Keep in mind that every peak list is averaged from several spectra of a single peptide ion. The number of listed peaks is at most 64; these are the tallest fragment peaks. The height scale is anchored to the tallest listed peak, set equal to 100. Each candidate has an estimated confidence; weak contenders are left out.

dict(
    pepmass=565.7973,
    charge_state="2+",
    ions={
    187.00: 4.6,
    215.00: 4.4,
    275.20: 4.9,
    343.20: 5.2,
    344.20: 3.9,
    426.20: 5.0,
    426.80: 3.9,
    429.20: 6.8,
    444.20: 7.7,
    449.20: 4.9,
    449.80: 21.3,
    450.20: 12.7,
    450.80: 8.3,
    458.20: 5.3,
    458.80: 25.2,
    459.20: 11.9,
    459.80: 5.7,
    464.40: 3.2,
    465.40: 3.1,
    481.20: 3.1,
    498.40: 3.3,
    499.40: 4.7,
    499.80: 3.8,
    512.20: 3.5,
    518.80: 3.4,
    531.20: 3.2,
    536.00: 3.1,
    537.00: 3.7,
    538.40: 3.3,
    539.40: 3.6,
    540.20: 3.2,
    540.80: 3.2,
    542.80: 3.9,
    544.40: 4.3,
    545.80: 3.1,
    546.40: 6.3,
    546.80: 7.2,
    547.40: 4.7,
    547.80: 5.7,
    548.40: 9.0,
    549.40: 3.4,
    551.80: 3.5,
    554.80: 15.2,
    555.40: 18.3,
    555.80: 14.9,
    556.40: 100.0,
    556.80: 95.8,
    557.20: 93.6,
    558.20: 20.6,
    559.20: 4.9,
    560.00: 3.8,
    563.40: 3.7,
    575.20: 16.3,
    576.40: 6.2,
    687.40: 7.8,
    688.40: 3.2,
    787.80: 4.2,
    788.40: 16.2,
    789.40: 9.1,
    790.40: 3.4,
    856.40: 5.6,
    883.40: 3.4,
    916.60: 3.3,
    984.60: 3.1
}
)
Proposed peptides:
  DVQTMPAIQK - 99%
Mods: none
Molecular formula: C48H83N13O16S
Share of listed intensity explained: 50%
Bond coverage: 7 of 9
From protein: All-trans-retinol 13,14-reductase (retsat, Q5BLE8)
Protein positions: 362-371
Taxon: Danio rerio
Residues the ladder does not order: D1-V2, A7-I8
Annotation: y(2) = 275.20 | y(4) = 459.20 | y(5) = 556.40 | y(6) = 687.40 | y(7) = 788.40 | y(8)^2+ = 458.80 | b(2) = 215.00 | b(3) = 343.20 | b(4) = 444.20 | b(5) = 575.20 | b(8) = 856.40 | b(9) = 984.60 | y(8)-H2O^2+ = 449.80 | b(4)-H2O = 426.20 | a(2) = 187.00 | prec-H2O^2+ = 556.80 | y(6) isotope = 688.40 | y(7) isotope = 789.40

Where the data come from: Taxon: Danio rerio. Frag. method: CID. Fragment m/z values are accurate only to about 0.5.